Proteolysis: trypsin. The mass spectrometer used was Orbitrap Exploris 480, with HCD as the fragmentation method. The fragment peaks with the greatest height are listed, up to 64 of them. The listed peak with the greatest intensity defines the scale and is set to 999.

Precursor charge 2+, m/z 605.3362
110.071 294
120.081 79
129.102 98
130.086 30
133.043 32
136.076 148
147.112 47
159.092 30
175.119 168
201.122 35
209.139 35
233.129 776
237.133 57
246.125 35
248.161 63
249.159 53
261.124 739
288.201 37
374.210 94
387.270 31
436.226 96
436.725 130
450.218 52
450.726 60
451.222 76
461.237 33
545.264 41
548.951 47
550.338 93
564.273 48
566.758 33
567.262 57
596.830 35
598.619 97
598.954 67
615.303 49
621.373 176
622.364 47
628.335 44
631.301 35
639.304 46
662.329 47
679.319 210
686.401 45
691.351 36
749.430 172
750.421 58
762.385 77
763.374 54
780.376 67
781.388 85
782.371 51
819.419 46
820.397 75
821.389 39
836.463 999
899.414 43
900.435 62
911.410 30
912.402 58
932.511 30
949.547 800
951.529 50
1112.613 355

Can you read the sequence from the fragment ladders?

Precursor at m/z 605.3362 and 2+, hence neutral mass 1208.658 Da.

Reading the y ions from the C-terminus, with water plus a proton (19.018) as the start:
y1 175.119: +156.101 = R
y2 288.201: +113.082 = L/I
y3 387.270: +99.069 = V
y4 550.338: +163.068 = Y
y5 621.373: +71.035 = A
y6 749.430: +128.057 = Q
y7 836.463: +87.033 = S
y8 949.547: +113.084 = L/I
y9 1112.613: +163.066 = Y
From: last y ion; to: whole peptide (MH+); difference: 97.05 = P

b series (read from the N-terminus; start 1.007, a proton):
b2 261.124: +260.117 = possibly L/I + M(+15.99), or P + Y
b3 374.210: +113.086 = L/I
b4 461.237: +87.027 = S

Answer: the peptide is PYISQAYVIR, with calculated mass 1208.655 Da. Telling L from I takes more than these masses.

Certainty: confident
Identified fragments:
136.076	imm. Y
175.119	y1
201.122	int. IS
233.129	a2
261.124	b2
288.201	y2
374.210	b3
387.270	y3
461.237	b4
550.338	y4
596.830	precursor-17^2
621.373	y5
749.430	y6
836.463	y7
932.511	y8-17
949.547	y8
1112.613	y9